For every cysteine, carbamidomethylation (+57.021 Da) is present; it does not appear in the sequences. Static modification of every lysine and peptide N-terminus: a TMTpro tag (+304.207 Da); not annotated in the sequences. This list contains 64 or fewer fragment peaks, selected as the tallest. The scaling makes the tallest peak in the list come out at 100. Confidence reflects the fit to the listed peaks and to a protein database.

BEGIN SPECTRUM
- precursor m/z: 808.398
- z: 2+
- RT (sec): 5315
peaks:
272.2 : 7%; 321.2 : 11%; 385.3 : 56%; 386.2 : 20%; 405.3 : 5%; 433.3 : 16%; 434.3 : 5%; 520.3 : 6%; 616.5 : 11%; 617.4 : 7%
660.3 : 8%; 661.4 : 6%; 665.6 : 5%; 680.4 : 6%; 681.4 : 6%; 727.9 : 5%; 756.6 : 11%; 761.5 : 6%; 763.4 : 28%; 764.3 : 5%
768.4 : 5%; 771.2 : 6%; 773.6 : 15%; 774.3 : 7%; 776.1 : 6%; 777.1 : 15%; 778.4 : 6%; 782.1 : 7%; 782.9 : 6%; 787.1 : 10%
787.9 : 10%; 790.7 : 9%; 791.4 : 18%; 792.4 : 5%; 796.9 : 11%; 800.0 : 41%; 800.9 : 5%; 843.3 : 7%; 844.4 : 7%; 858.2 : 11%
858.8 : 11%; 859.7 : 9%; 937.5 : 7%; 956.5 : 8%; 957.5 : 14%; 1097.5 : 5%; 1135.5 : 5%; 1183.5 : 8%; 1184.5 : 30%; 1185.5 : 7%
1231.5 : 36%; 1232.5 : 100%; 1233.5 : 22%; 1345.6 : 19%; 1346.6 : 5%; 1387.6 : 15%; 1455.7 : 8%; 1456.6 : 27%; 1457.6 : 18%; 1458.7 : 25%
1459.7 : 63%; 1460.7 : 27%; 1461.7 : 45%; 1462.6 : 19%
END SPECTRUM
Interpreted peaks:
y2 272.2
y3 385.3
y3 iso1 386.2
a1 405.3
b1 433.3
b1 iso1 434.3
b2 520.3
y5 660.3
b3 680.4
y6 773.6
b4 843.3
b5 956.5
y9 1183.5
b7 1231.5
Putative peptide: QSCYLCDLPR
Probability correct: 99%
PTMs: only the fixed ones
Elemental formula: C62[13C]7H111N17[15N]2O21S2
Calculated mass: 1614.7819 Da
Share of listed intensity explained: 21%
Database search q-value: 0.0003
Measured neutral mass: 1614.781 Da
Order not shown by the fragments: C6-D7, P9-R10

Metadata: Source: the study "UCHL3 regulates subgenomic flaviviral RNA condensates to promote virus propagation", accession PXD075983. The sample was sourced from Homo sapiens. Experimental condition: strain: HEK293; material: streptavidin pulldown of cell lysate; extract: biotinylated proteins (BASU proximity labelling, streptavidin enrichment); mixed conditions: ZIKV sfRNA-BoxB or control RNA motif, Zika virus or mock infection. Proteolytic enzyme: trypsin. Mass spectrometer: Q Exactive HF. Fragmentation method: CID. Fragment tolerance: 0.5 m/z.